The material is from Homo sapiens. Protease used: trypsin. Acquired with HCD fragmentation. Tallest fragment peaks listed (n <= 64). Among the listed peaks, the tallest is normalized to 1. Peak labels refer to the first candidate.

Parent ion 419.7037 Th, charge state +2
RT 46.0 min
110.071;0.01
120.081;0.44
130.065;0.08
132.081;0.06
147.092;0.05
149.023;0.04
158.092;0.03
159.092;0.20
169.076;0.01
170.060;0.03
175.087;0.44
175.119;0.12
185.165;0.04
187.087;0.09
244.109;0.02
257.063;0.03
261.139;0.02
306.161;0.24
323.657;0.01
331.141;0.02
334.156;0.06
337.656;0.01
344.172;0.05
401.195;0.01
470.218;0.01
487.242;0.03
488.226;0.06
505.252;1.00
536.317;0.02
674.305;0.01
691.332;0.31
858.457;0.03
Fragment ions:
mz,ion
175.12,y1
505.25,y4
691.33,y5
334.16,b2
158.09,y1-NH3
344.17,y2-NH3
401.20,y3-NH3
487.24,y4-H2O
488.23,y4-NH3
674.31,y5-NH3
337.66,y5-NH3++
306.16,a2
244.11,internal GW
331.14,internal WSG
120.08,imm(F)
159.09,imm(W)
Top hit: FWSGWR
Confidence: strong
Other candidates: none found
Chemical formula: C42H51N11O8
Monoisotopic mass: 837.3922 Da
Precursor mass error: +0.8 ppm
Share of listed intensity explained: 72%
Cleavages seen: 3 of 5
From protein: Mitochondrial mRNA pseudouridine synthase RPUSD3 (RPUSD3, Q6P087)
Position in protein: 18-23
Residues the ladder does not order: S3-W5